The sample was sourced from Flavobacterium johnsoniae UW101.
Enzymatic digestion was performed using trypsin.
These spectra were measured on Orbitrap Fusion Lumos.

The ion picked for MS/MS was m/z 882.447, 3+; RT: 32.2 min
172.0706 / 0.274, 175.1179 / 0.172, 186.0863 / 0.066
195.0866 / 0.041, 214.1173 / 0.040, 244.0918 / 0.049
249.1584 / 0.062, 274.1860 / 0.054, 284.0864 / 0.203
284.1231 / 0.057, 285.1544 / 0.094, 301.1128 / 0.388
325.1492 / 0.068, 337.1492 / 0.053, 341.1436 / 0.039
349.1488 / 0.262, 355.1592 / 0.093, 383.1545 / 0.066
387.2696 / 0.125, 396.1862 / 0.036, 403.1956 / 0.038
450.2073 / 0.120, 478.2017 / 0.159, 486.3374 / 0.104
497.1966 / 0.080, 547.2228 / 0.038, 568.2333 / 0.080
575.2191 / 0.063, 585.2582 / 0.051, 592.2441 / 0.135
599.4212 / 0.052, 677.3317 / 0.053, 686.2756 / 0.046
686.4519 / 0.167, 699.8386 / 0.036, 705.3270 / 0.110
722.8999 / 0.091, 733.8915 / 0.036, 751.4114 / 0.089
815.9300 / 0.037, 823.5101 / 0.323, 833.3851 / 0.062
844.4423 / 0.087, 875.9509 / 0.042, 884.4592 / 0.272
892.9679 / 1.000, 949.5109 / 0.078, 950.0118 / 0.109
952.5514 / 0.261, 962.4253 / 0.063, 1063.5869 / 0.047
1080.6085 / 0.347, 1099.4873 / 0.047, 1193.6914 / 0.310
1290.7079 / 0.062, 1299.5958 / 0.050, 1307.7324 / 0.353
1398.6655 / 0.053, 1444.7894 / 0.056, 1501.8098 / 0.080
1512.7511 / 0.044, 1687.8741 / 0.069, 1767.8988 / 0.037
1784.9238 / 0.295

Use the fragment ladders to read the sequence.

Taking the precursor at m/z 882.447 with its charge of 3+, we get a neutral mass of 2644.319 Da.

y ladder from the C-terminus, baseline water + proton = 19.018:
y1 175.1179: +156.1001 = R
y2 274.1860: +99.0681 = V
y3 387.2696: +113.0836 = L/I
y4 486.3374: +99.0678 = V
y5 599.4212: +113.0838 = L/I
y6 686.4519: +87.0307 = S
y7 823.5101: +137.0582 = H
y8 952.5514: +129.0413 = E
y9 1080.6085: +128.0571 = Q
y10 1193.6914: +113.0829 = L/I
y11 1307.7324: +114.0410 = N
y12 1444.7894: +137.0570 = H
y13 1501.8098: +57.0204 = G
y 1687.8741: +186.0643 = a gap that could be W, or A + D, or E + G
y 1784.9238: +97.0497 = P
Beyond the last y ion, up to the whole peptide (MH+): 860.40 = a stretch of undetermined residues

b ladder, read from the N-terminal end, beginning with a proton (1.007):
b2 172.0706: +171.0633 = a gap that could be G + N
b3 301.1128: +129.0422 = E
b 585.2582: +284.1454 = a gap that could be F + H, or Q + R

Given the precursor mass, the b ion at 585.2582 and the y ion at 1784.9238 break bonds that are 276.15 apart: a gap that could be L/I + Y

That gives [gap 171.0633]E[gap 284.1454][gap 276.15]P[gap 186.0643]GHNLQEHSLVLVR; these steps do not settle the rest. Read L as L or I.

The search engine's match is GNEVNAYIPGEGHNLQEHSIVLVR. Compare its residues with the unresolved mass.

171.0633: GN, 171.064 by calculation
284.1454: VNA, 284.148 by calculation
276.15: YI, 276.147 by calculation
186.0643: GE, 186.064 by calculation
Total: 2644.336 Da calculated, 2644.319 Da from the precursor.

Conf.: 0.99
Ions assigned: b2 (172.0706), y1 (175.1179), int(NA) (186.0863), int(GH) (195.0866), int(VN) (214.1173), int(NE) (244.0918), y2 (274.1860), b3-NH3 (284.0864), int(PGE) (284.1231), int(VNA) (285.1544), b3 (301.1128), int(PGEG) (341.1436), int(NAY) (349.1488), b4-NH3 (383.1545), y3 (387.2696), int(PGEGH) (478.2017), y4 (486.3374), b5-NH3 (497.1966), b6-NH3 (568.2333), b6 (585.2582), int(PGEGHN) (592.2441), y5 (599.4212), y6 (686.4519), y12++ (722.8999), y13++ (751.4114), y14++ (815.9300), y7 (823.5101), y15++ (844.4423), y16-NH3++ (884.4592), y16++ (892.9679), y17++ (949.5109), y17++ isotope (950.0118), y8 (952.5514), y9-NH3 (1063.5869), y9 (1080.6085), y10 (1193.6914), y11-NH3 (1290.7079), y11 (1307.7324), y12 (1444.7894), y13 (1501.8098), y15 (1687.8741), y16-NH3 (1767.8988), y16 (1784.9238)